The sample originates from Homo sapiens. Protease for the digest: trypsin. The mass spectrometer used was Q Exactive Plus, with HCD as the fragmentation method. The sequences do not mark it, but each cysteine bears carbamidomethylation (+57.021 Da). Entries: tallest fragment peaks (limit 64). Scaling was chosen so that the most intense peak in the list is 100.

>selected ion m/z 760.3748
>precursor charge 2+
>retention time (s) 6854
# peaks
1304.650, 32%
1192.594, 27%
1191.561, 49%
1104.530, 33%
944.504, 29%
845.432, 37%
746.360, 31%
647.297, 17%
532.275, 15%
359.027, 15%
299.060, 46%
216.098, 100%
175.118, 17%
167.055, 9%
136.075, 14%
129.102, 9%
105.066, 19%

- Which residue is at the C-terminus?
  R, that is, arginine.

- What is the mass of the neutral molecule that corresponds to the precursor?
  Multiplying (m/z − 1.00728) by 2 gives a neutral mass of 1518.735 Da.

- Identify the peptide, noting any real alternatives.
  SQLSCVVVDDIER
Confidence in the match: 99%

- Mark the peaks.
  y1	175.12
b2	216.10
y4	532.28
y5	647.30
y6	746.36
y7	845.43
y8	944.50
y9	1104.53
y10	1191.56
y11	1304.65

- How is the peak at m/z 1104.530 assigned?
  Assignment for m/z 1104.530: y9, i.e. the last 9 residues (CVVVDDIER), charge 1+.

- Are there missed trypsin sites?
  No.

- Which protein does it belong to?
  Vesicle-fusing ATPase (NSF, P46459), residues 595 to 607.

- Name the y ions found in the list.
  y1, y4, y5, y6, y7, y8, y9, y10 and y11.